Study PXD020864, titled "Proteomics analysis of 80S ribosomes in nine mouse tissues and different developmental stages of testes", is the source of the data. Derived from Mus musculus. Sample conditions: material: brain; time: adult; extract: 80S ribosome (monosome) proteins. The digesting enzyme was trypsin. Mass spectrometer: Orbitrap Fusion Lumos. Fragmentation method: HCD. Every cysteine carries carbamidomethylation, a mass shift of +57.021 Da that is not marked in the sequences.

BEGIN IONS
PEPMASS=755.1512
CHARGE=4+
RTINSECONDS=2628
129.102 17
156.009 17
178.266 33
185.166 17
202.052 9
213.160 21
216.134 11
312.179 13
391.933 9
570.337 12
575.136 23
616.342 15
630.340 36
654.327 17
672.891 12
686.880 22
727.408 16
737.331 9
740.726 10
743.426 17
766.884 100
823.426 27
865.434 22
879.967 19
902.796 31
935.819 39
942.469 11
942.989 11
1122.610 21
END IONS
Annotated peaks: y2+ +HR = 312.179; y11++ = 654.327; y13++ +PQ = 766.884; y14++ +I = 823.426; y15++ +I = 879.967; y24+++ = 935.819; b2+ +VL = 213.160; b10+ = 1122.610; b11++ +H = 630.340; b12++ +I = 686.880; b13++ +I = 743.426; a2+ = 185.166
Putative IDs:
1. VLVLEDRAPEHIIPQPTQTDRAPEHR | 0.90
Modifications: none | Elemental formula: C131H213N41O41 | Calculated monoisotopic mass: 3016.5843 Da | Explained intensity: 57% | Cleavages seen: 7 of 25 | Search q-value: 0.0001 | Protein: Microtubule-associated protein 1A (Map1a, Q9QYR6) | Position in protein: 1479-1504 | Precursor neutral mass: 3016.576 Da | Order taken from the database: V1-L2, V3-E10, P14-Q15, P16-E24, H25-R26